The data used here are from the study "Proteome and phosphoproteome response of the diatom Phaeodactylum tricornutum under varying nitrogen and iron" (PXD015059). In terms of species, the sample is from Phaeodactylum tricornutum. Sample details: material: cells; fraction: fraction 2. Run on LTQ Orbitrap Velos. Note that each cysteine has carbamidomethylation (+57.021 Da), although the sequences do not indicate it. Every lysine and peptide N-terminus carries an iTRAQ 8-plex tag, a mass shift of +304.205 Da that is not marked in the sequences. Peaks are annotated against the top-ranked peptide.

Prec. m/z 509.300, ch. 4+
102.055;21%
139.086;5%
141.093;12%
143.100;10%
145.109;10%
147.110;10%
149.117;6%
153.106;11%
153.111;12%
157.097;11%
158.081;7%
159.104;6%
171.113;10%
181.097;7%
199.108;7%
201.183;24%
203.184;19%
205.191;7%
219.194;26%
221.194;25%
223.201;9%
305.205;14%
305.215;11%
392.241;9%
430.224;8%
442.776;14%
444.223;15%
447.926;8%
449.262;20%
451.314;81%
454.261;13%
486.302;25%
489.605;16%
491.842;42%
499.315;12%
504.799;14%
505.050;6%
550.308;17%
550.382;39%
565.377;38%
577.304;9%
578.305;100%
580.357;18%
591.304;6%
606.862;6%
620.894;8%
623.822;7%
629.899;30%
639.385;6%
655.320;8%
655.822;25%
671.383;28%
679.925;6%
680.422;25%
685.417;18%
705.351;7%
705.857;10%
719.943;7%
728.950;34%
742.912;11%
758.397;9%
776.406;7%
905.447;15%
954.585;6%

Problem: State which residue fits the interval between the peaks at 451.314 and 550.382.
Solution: The distance between the peaks is 99.068, which fits the residue mass of valine (V), 99.068.

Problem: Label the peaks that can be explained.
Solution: y1 at 451.314 | y2 at 550.382 | y3^2+ at 491.842 | y4^2+ at 565.377 | y5^2+ at 629.899 | y6^2+ at 680.422 | y7^2+ at 728.950 | y7^3+ at 486.302 | b1 at 392.241 | b2 at 449.262 | b3 at 578.305 | b5 at 776.406 | b6 at 905.447 | b8^2+ at 742.912 | y5-18^2+ at 620.894 | y7-18^2+ at 719.943 | b5-18 at 758.397 | a3 at 550.308 | precursor-18^4+ at 504.799 | precursor-17^4+ at 505.050 | internal-PT-28 at 171.113 | internal-PT-18 at 181.097 | internal-PT at 199.108 | imm E at 102.055 | cleaved tag at 305.215

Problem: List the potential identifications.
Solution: SGEPTEFKVK - 0.99